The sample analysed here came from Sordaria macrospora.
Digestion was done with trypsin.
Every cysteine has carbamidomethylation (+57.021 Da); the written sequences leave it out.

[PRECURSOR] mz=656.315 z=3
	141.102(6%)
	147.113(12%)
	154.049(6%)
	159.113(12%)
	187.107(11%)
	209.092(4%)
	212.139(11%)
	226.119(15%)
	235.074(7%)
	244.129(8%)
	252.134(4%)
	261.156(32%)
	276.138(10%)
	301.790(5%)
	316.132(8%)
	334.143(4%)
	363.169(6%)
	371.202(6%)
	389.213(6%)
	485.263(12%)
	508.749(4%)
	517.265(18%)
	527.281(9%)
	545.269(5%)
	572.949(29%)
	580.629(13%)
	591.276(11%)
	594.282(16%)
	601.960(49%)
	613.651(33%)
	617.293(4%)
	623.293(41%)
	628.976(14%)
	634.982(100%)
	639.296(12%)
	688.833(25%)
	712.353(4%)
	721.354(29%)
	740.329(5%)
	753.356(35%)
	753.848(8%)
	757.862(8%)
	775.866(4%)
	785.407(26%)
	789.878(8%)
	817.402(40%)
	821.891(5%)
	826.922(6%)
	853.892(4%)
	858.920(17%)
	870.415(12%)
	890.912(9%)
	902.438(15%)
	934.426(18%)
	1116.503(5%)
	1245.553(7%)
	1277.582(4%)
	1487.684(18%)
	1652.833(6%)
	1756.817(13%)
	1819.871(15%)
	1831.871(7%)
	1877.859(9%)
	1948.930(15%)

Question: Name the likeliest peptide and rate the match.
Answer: VSM(ox)KEVEDQM(ox)RNVQNK
P(correct): 0.99
Other possibilities: nothing close

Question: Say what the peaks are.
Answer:
mz,ion
147.113,y1
159.113,a2
187.107,b2
244.129,y2-NH3
261.156,y2
316.132,b3-H2O
334.143,b3
363.169,internal SM(ox)K
371.202,y6-NH3++
389.213,y3
485.263,y8-CH4SO++
508.749,y8-NH3++
517.265,y8++
527.281,b5-CH4SO
545.269,y13+++
591.276,b5
594.282,y14+++
623.293,y15+++
634.982,prec-CH4SO+++
639.296,y10++
688.833,y11++
721.354,y12-CH4SO++
740.329,b12++
753.356,y12++
785.407,y13-CH4SO++
789.878,b13++
817.402,y13++
853.892,b14++
858.920,y14-CH4SO++
870.415,b8-CH4SO
890.912,y14++
934.426,b8
1277.582,y10
1487.684,y12-H2O
1756.817,b15-CH4SO